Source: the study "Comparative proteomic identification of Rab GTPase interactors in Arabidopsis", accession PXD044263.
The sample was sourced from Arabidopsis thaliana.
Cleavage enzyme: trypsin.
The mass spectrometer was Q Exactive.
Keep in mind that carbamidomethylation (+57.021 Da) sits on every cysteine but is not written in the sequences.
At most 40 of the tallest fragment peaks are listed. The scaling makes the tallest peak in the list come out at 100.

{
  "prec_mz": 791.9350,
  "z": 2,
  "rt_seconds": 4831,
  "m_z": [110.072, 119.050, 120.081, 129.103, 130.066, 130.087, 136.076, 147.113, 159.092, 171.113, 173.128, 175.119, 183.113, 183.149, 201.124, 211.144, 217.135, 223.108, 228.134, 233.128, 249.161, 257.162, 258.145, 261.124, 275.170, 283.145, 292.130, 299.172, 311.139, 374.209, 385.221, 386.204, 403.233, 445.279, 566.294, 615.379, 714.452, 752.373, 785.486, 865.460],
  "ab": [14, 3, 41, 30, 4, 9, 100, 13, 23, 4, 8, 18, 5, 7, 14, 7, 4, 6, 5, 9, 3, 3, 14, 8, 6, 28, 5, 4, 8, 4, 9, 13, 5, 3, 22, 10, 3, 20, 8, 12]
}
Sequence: YFNPYLAVAVGAVAK
Match confidence: 0.90
Mods: none; Molecular formula: C77H115N17O19; Calculated mass: 1581.8555 Da; Mass error: -0.0 ppm; Explained intensity: 59%; Order not shown by the fragments: Y1-F2, N3-L6, A9-V10, G11-A14
Peak identities:
imm F: 120.081
y1-H2O: 129.103
y1-NH3: 130.087
imm Y: 136.076
y1: 147.113
AV internal: 171.113
y2-NH3: 201.124
AVG internal: 228.134
PY-CO internal: 233.128
PY internal: 261.124
a2: 283.145
AVGA internal: 299.172
b2: 311.139
PYL internal: 374.209
y5: 445.279
y7: 615.379
y8: 714.452
y9: 785.486